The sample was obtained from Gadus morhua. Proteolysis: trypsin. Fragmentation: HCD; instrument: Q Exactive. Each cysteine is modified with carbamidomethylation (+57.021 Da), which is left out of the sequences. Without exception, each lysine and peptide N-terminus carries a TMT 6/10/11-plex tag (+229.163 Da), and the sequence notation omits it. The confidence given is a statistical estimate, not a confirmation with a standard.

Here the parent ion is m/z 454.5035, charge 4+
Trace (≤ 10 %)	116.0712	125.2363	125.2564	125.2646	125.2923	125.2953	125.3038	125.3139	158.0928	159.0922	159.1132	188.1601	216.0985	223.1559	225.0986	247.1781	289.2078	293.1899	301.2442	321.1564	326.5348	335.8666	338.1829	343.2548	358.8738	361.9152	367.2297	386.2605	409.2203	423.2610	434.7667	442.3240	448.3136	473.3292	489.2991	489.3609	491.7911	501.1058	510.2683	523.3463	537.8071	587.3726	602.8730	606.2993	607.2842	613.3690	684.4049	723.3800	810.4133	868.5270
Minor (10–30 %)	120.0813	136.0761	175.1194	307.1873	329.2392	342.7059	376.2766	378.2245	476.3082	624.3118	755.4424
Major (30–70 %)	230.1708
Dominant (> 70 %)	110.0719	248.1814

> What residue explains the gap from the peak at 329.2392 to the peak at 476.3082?
The gap equals 147.0690 and corresponds to phenylalanine (F), which has a residue mass of 147.0684.

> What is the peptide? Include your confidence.
VFHAALHSVNTAYR
Match probability: 0.99

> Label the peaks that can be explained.
110.0719 imm. H; 120.0813 imm. F; 136.0761 imm. Y; 158.0928 y(1)-NH3+; 175.1194 y(1)+; 216.0985 int. NT; 225.0986 int. HS; 230.1708 whole tag; 301.2442 a(1)+; 307.1873 b(3)++; 321.1564 y(2)-NH3+; 329.2392 b(1)+; 335.8666 b(7)+++; 338.1829 y(2)+; 342.7059 b(4)++; 378.2245 b(5)++; 409.2203 y(3)+; 434.7667 b(6)++; 448.3136 a(2)+; 476.3082 b(2)+; 510.2683 y(4)+; 537.8071 b(8)-H2O++; 606.2993 y(5)-H2O+; 607.2842 y(5)-NH3+; 613.3690 b(3)+; 624.3118 y(5)+; 684.4049 b(4)+; 723.3800 y(6)+; 755.4424 b(5)+; 810.4133 y(7)+; 868.5270 b(6)+

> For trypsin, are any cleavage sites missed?
None.

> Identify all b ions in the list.
b1, b2, b3, b4, b5, b6 and b7.

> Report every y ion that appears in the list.
y1, y2, y3, y4, y5, y6 and y7.

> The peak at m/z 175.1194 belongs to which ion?
Identity of m/z 175.1194: y(1)+ - the last residue (R), charge 1+.